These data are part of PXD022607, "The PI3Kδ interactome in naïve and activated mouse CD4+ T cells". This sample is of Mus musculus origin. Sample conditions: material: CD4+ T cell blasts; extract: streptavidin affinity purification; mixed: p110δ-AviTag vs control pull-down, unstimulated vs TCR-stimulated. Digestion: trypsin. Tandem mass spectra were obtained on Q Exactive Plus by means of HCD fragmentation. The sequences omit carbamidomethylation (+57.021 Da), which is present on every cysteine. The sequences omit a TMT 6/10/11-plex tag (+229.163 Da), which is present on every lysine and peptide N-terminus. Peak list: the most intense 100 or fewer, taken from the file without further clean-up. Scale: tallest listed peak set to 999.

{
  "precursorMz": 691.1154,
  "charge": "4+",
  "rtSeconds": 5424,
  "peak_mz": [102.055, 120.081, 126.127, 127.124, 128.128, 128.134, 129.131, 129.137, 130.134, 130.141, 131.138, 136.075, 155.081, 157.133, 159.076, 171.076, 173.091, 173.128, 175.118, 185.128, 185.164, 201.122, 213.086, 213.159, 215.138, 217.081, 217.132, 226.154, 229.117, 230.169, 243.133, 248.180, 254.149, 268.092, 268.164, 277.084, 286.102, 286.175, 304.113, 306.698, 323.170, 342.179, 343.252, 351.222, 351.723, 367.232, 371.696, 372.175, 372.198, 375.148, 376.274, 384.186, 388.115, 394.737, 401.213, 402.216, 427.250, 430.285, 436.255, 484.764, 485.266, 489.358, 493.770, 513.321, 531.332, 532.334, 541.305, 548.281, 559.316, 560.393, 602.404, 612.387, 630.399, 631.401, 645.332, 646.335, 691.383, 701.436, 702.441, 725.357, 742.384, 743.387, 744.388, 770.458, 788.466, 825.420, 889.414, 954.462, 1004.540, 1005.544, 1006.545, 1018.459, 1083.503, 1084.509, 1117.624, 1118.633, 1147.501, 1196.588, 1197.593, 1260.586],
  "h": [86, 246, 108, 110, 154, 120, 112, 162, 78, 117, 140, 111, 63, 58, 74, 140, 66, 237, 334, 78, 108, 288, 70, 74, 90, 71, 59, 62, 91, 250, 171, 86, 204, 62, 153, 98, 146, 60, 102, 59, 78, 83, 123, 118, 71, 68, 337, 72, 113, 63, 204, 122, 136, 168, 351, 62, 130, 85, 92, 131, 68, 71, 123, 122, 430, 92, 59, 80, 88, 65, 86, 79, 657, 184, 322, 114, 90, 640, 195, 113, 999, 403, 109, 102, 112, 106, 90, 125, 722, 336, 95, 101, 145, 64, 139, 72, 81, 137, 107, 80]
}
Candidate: LSTVASTDILATVLEEM[+15.9949]PPFPER
Conf.: 0.99
Mods: oxidation on M17 | Theoretical neutral mass: 2760.4458 Da | Precursor error: -4.8 ppm | Cleavages seen: 17 of 22 | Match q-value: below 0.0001 | From protein: AP-2 complex subunit alpha-2 (Ap2a2, P17427) | Species: Mus musculus | Observed mass: 2760.432 Da | Order not shown by the fragments: T7-D8, L10-V13, P21-E22
Fragment ions: 175.12 = y1; 401.21 = y3; 548.28 = y4; 645.33 = y5; 323.17 = y5++; 742.38 = y6; 371.70 = y6++; 889.41 = y7; 1018.46 = y8; 1147.50 = y9; 1260.59 = y10; 343.25 = b1; 430.29 = b2; 531.33 = b3; 630.40 = b4; 701.44 = b5; 788.47 = b6; 1004.54 = b8; 1117.62 = b9; 384.19 = y3-NH3; 725.36 = y6-NH3; 825.42 = y7-CH4SO; 954.46 = y8-CH4SO; 1083.50 = y9-CH4SO; 1196.59 = y10-CH4SO; 513.32 = b3-H2O; 612.39 = b4-H2O; 770.46 = b6-H2O; 602.40 = a4; 155.08 = AT-H2O internal; 157.13 = LA-CO internal; 159.08 = AS internal; 173.09 = AT internal; 173.13 = TV-CO internal; 185.13 = LA internal; 185.16 = VL-CO internal; 201.12 = TV internal; 213.16 = VL internal; 215.14 = LE-CO internal; 217.08 = TD internal; 229.12 = DI internal; 243.13 = LE internal; 268.16 = LAT-H2O internal; 277.08 = EM[+15.9949] internal; 286.10 = STD-H2O internal; 286.18 = LAT internal; 304.11 = STD internal; 342.18 = PPF internal; 372.18 = LEE internal; 375.15 = ASTD internal; 102.06 = E immonium; 120.08 = F immonium; 230.17 = whole tag; 126.13 = reporter ion; 127.12 = reporter ion; 128.13 = reporter ion; 128.13 = reporter ion; 129.13 = reporter ion; 129.14 = reporter ion; 130.13 = reporter ion; 130.14 = reporter ion; 131.14 = reporter ion; 372.20 = y6++ isotope; 402.22 = y3 isotope; 532.33 = b3 isotope; 631.40 = b4 isotope; 646.34 = y5 isotope; 702.44 = b5 isotope; 743.39 = y6 isotope; 744.39 = y6 2nd isotope; 1005.54 = b8 isotope; 1006.55 = b8 2nd isotope; 1084.51 = y9-CH4SO isotope; 1118.63 = b9 isotope; 1197.59 = y10-CH4SO isotope